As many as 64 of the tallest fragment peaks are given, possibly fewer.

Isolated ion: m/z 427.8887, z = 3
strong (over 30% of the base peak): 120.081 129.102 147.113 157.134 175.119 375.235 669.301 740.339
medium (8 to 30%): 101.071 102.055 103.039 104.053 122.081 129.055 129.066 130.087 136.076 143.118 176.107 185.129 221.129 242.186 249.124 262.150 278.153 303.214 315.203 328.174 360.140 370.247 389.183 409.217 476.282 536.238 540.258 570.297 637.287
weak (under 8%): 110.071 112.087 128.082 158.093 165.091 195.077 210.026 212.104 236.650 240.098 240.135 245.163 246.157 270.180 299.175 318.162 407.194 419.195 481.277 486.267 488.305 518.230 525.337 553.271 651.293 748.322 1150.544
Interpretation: LKQFQTEEMK (prob. 0.99)
Modified residues: none; Calculated monoisotopic mass: 1280.6435 Da; Precursor mass error: +0.6 ppm; Share of listed intensity explained: 38%; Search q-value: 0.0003; Protein match: Importin subunit beta-4 (KAP123, P40069); Position in protein: 1075-1084; Neutral mass: 1280.644 Da
Fragment assignments: 101.071 Imm-Q, 102.055 Imm-E, 104.053 Imm-M, 120.081 Imm-F, 129.102 y1-H2O, 130.087 y1-NH3, 147.113 y1, 242.186 b2, 278.153 y2, 360.140 internal TEE, 370.247 b3, 389.183 y3-H2O, 407.194 y3, 518.230 y4-H2O, 536.238 y4, 637.287 y5, 748.322 y6-NH3, 1150.544 y9-H2O

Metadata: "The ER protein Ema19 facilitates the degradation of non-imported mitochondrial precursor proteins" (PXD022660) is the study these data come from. The study's record names Chlamydomonas reinhardtii and Saccharomyces cerevisiae. Experimental condition: material: cell lysate; medium: full medium with 2% glucose; extract: GFP-Trap co-immunoprecipitation, on-bead tryptic digest. The proteins were cleaved with trypsin. For these measurements the instrument was Q Exactive HF. Processing: isotope clusters collapsed and converted to charge 1; other peaks left as measured.